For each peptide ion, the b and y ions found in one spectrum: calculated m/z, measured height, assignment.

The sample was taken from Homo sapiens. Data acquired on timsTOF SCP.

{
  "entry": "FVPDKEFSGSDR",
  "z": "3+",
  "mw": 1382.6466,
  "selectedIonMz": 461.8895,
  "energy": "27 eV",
  "peaks": {"290.1459": [18, "y2"], "377.1779": [12, "y3"], "434.1994": [25, "y4"], "463.2223": [49, "y8^2"], "520.7358": [25, "y9^2"], "521.2314": [26, "y5"], "569.2622": [100, "y10^2"], "618.7964": [11, "y11^2"], "668.2998": [68, "y6"], "797.3424": [34, "y7"], "925.4374": [11, "y8"], "1040.4644": [22, "y9"]}
}

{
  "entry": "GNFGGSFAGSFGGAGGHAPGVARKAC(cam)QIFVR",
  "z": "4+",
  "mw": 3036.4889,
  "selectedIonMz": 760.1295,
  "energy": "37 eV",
  "peaks": {"274.1874": [54, "y2"], "319.1401": [80, "b3"], "376.1616": [100, "b4"], "421.2558": [95, "y3"], "433.1830": [63, "b5"], "447.2367": [92, "y7^2"], "520.2150": [63, "b6"], "662.3984": [84, "y5"], "667.2834": [71, "b7"], "751.4246": [71, "y13^2"], "786.9432": [63, "y14^2"], "845.8715": [52, "b20^2"], "893.4662": [49, "y7"], "912.4941": [49, "y17^2"], "948.0127": [72, "y18^2"], "1005.0341": [81, "y20^2"], "1021.5612": [30, "y8"], "1143.4854": [29, "b13"], "1150.5951": [49, "y23^2"]}
}

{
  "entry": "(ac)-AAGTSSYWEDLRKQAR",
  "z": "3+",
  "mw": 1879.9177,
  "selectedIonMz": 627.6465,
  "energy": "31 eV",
  "peaks": {"242.1135": [29, "b3"], "343.1612": [39, "b4"], "386.2510": [48, "y6^2"], "443.7645": [28, "y7^2"], "502.3096": [28, "y4"], "508.2858": [53, "y8^2"], "517.2253": [11, "b6"], "601.3254": [29, "y9^2"], "682.8571": [30, "y10^2"], "726.3731": [100, "y11^2"], "769.8892": [56, "y12^2"], "771.4948": [19, "y6"], "820.4130": [22, "y13^2"], "848.9237": [16, "y14^2"], "884.4423": [20, "y15^2"], "1015.5643": [10, "y8"]}
}

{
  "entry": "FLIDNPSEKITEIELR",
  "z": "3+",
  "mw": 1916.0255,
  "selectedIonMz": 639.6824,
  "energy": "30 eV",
  "peaks": {"261.1598": [88, "b2"], "288.2030": [24, "y2"], "374.2438": [56, "b3"], "380.7136": [100, "y6^2"], "417.2456": [37, "y3"], "489.2708": [57, "b4"], "501.3031": [56, "y8^2"], "530.3297": [54, "y4"], "565.8244": [33, "y9^2"], "579.3137": [36, "b10^2"], "603.3137": [7, "b5"], "609.3405": [81, "y10^2"], "657.8668": [44, "y11^2"], "659.3723": [6, "y5"], "714.8883": [54, "y12^2"], "760.4199": [67, "y6"], "772.4017": [37, "y13^2"], "828.9438": [96, "y14^2"], "873.5040": [16, "y7"], "885.4858": [15, "y15^2"], "916.4411": [8, "b8"], "1001.5990": [46, "y8"]}
}

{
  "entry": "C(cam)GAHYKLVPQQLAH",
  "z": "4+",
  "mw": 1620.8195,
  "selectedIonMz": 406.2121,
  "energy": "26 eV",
  "peaks": {"227.1139": [100, "y2"], "340.1979": [30, "y3"], "347.1876": [94, "y6^2"], "415.7025": [85, "b7^2"], "426.1554": [79, "b4"], "468.2565": [46, "y4"], "589.2188": [59, "b5"], "596.3151": [21, "y5"], "693.3679": [32, "y6"], "698.3637": [56, "b12^2"], "717.3137": [48, "b6"], "830.3978": [54, "b7"]}
}

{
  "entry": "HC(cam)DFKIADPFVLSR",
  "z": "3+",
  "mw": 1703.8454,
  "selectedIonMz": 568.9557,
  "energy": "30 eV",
  "peaks": {"298.0968": [13, "b2"], "359.7159": [34, "y6^2"], "375.2350": [59, "y3"], "401.1892": [26, "b6^2"], "413.1238": [27, "b3"], "417.2294": [32, "y7^2"], "436.7078": [22, "b7^2"], "474.3035": [100, "y4"], "494.2213": [74, "b8^2"], "542.7477": [26, "b9^2"], "560.1922": [48, "b4"], "573.3375": [27, "y10^2"], "621.3719": [27, "y5"], "665.8161": [25, "b11^2"], "688.2872": [24, "b5"], "704.3852": [21, "y12^2"], "718.4246": [27, "y6"], "784.4005": [8, "y13^2"], "801.3712": [25, "b6"], "833.4516": [22, "y7"], "872.4083": [16, "b7"], "904.4887": [47, "y8"], "1017.5728": [9, "y9"]}
}